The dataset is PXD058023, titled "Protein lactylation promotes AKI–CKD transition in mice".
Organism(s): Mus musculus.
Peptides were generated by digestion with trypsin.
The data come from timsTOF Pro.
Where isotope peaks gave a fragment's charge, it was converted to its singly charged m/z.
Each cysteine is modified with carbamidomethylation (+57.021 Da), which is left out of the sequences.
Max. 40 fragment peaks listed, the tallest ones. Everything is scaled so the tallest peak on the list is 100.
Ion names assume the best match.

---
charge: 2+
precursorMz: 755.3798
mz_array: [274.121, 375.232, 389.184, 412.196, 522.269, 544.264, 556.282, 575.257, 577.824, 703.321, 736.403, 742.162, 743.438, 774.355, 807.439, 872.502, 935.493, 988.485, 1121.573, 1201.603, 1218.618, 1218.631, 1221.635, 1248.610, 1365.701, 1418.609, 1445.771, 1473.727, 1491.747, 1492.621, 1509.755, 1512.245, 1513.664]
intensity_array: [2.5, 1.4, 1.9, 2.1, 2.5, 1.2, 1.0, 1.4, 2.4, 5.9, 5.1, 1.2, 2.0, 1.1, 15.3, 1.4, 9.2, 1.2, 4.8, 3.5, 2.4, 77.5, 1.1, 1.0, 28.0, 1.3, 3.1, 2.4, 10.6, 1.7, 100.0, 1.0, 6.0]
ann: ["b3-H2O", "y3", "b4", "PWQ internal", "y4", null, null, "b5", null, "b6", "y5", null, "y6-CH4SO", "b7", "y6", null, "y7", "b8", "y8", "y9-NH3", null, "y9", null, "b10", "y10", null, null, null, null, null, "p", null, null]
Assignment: GSFPWQAK[hydroxyisobutyryl]M[Oxidation]ISR (probable)
Modified residues: hydroxyisobutyrylation on K8 and oxidation on M9
Monoisotopic mass: 1508.7446 Da
Explained intensity: 88%
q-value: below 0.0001
Protein: Haptoglobin (Hp, Q61646)
Position in protein: 112-123
Species: Mus musculus
Order not fixed by the main ion series: G1-S2, S11-R12